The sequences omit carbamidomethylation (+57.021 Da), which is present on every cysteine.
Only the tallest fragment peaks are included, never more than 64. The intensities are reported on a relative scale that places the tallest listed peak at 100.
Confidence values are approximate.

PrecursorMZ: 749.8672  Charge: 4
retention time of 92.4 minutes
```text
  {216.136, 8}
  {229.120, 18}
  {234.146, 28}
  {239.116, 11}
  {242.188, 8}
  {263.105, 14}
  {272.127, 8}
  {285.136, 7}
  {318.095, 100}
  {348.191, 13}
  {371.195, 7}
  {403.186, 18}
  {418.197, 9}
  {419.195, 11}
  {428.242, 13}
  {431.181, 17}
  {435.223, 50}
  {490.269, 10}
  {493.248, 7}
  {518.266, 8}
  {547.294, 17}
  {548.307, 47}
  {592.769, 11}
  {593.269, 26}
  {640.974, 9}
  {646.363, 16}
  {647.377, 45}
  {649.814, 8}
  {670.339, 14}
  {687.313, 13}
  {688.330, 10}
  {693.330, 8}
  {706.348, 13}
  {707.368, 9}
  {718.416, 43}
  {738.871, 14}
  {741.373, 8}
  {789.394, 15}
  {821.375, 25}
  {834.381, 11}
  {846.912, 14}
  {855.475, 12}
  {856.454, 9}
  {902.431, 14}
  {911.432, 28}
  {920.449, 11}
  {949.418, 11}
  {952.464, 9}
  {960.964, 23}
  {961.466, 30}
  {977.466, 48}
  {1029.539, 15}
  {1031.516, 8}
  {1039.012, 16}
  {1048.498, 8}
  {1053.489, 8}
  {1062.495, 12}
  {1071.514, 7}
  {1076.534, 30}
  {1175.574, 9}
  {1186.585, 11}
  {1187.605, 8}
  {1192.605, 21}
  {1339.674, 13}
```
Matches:
* SDDIKFDVGVVEN(+0.98)THFYSSHAVISNSK, 99%
Mods: deamidation on N13 | Elemental formula: C132H198N34O46 | Error: +6.6 ppm | Intensity explained: 80% | Backbone bonds with an ion: 21 of 26 | Order not shown by the fragments: S1-D3, K5-F6, S26-K27
Fragment matches:
* 234.146 = y2
* 348.191 = y3
* 435.223 = y4
* 548.307 = y5
* 647.377 = y6
* 718.416 = y7
* 855.475 = y8
* 428.242 = y8++
* 1029.539 = y10
* 1192.605 = y11
* 1339.674 = y12
* 670.339 = y12++
* 738.871 = y13++
* 789.394 = y14++
* 846.912 = y15++
* 911.432 = y16++
* 960.964 = y17++
* 640.974 = y17+++
* 1039.012 = y19++
* 318.095 = b3
* 431.181 = b4
* 706.348 = b6
* 821.375 = b7
* 920.449 = b8
* 977.466 = b9
* 1076.534 = b10
* 216.136 = y2-H2O
* 418.197 = y4-NH3
* 1175.574 = y11-NH3
* 688.330 = b6-H2O
* 902.431 = b8-H2O
* 1062.495 = b19-H2O++
* 403.186 = a4
* 229.120 = internal-DI
* 239.116 = internal-TH
* 242.188 = internal-IK
* 263.105 = internal-FD
* 272.127 = internal-DVG
* 285.136 = internal-HF
* 371.195 = internal-DVGV
* 419.195 = internal-FDVG
* 490.269 = internal-KFDV
* 961.466 = y17++ iso1

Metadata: Sample: Bombyx mori. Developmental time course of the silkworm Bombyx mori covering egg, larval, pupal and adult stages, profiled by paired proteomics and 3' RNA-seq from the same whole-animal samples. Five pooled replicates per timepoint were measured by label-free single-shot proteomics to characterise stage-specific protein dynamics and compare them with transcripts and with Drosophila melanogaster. Conditions of this sample: material: whole animal; time: egg, freshly laid (white); stage: egg. Enzyme used for proteolysis: trypsin. Fragment spectra were generated by HCD and measured on Orbitrap Exploris 480.